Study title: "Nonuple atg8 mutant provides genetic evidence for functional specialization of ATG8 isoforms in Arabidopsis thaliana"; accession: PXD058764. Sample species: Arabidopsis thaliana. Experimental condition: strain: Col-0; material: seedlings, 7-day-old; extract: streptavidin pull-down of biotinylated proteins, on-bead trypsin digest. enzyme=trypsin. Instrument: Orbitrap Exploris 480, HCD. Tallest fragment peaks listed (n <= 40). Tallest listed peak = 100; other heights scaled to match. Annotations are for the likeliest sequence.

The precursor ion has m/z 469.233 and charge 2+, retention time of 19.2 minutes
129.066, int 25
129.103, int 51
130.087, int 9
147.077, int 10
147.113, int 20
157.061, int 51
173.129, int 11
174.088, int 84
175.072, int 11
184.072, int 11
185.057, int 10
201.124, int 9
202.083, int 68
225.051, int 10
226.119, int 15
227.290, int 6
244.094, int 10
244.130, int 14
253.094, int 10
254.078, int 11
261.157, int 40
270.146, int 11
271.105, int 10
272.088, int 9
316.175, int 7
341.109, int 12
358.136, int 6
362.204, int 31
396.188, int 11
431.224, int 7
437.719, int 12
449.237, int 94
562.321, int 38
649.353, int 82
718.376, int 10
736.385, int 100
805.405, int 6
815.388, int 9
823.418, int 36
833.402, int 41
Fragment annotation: y1 +K 147.11; y2 +N 261.16; y3 +T 362.20; y4 +S 449.24; y5 +L 562.32; y6 +S 649.35; y7 +S 736.39; y8 +S 823.42; b2 +NS 202.08; y1-H2O 129.10; y1-NH3 130.09; y2-NH3 244.13; y4-H2O 431.22; y6-H2O(2+) 316.18; y7-H2O 718.38; y8-H2O 805.41; b2-H2O 184.07; b2-NH3 185.06; b3-H2O 271.11; b3-NH3 272.09; b4-H2O 358.14; a2 174.09; internal SS-CO 147.08; internal SS-H2O 157.06; internal SL-CO 173.13; internal SS 175.07; internal SL 201.12
Match: NSSSLSTNK
Estimated confidence: high, 99%
Molecular formula: C36H64N12O17; Theoretical neutral mass: 936.4512 Da; Share of listed intensity explained: 82%; Bonds covered: 8 of 8; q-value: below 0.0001; Order not fixed by the main ion series: none